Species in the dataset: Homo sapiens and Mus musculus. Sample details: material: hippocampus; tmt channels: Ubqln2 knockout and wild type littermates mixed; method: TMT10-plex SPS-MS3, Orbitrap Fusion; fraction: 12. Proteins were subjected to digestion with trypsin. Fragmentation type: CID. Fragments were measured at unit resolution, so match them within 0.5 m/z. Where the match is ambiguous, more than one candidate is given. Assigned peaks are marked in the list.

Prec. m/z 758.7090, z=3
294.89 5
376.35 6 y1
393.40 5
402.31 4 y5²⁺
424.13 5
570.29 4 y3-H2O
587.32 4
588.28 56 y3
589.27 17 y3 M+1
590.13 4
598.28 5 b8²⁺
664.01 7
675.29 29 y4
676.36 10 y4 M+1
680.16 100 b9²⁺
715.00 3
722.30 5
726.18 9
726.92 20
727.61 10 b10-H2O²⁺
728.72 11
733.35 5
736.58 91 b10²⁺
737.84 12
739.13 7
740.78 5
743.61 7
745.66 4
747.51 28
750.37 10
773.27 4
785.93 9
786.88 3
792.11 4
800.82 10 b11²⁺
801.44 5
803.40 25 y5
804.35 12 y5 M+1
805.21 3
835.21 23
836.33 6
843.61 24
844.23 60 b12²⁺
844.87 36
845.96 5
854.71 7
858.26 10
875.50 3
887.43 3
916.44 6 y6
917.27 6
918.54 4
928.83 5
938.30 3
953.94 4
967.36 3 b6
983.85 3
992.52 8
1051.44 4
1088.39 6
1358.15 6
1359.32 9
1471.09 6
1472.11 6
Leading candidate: (+229.16)-VADYC(+57.02)ENNYIQSPDK(+229.16), 99%
PTMs: a TMT 6/10/11-plex tag on the N-terminus, carbamidomethylation on C5 and a TMT 6/10/11-plex tag on K15 | Error: +0.5 ppm | Share of listed intensity explained: 55% | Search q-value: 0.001 | Protein match: Abl interactor 2 (Abi2, P62484) | Residues: 29-43 | Species: Mus musculus | Measured neutral mass: 2273.105 Da | Residues whose order the peaks leave open: V1-E6, P13-D14